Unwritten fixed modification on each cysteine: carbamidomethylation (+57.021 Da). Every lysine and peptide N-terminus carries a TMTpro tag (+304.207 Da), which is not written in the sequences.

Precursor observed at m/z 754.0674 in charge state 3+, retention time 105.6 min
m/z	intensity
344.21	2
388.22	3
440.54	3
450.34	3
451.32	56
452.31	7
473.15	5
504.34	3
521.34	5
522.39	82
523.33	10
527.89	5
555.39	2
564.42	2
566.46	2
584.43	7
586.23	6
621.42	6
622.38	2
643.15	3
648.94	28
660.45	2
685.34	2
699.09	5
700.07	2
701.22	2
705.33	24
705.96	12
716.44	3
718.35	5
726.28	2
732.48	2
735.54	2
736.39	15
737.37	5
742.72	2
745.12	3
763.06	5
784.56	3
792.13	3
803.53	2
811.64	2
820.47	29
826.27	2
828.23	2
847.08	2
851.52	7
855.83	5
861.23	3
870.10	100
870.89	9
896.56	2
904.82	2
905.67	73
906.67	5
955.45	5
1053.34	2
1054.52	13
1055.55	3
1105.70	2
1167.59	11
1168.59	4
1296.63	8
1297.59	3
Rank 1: AGDDYEVLELDDVAK
Confidence: confident, 99%
Other candidates: -
Modifications: only the fixed ones | Molecular formula: C87[13C]14H160N18[15N]4O35 | Monoisotopic mass: 2259.1768 Da | Mass error: +1.6 ppm | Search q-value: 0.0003 | Precursor neutral mass: 2259.180 Da | Order taken from the database: A1-E6
Peak assignments: y1 451.32, y1 iso1 452.31, y2-H2O 504.34, y2 522.39, y2 iso1 523.33, b7++ 527.89, b8++ 584.43, y3 621.42, y3 iso1 622.38, b9++ 648.94, b10++ 705.33, y4 736.39, y4 iso1 737.37, b11++ 763.06, b12++ 820.47, y5 851.52, b13++ 870.10, b14++ 905.67, b6 955.45, b7 1054.52, b7 iso1 1055.55, b8 1167.59, b8 iso1 1168.59, b9 1296.63, b9 iso1 1297.59

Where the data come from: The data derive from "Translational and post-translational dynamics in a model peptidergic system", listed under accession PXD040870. The sample was obtained from Rattus norvegicus. Sample conditions: strain: Sprague Dawley; material: supraoptic nucleus (neuronal cell bodies); group: treatments mixed within TMT plex: control and 48 h water deprivation; fraction: 12. Protein cleavage by trypsin. The instrument was Orbitrap Fusion Lumos, and the fragmentation method was CID. MS2 resolution: low (0.5 m/z tolerance).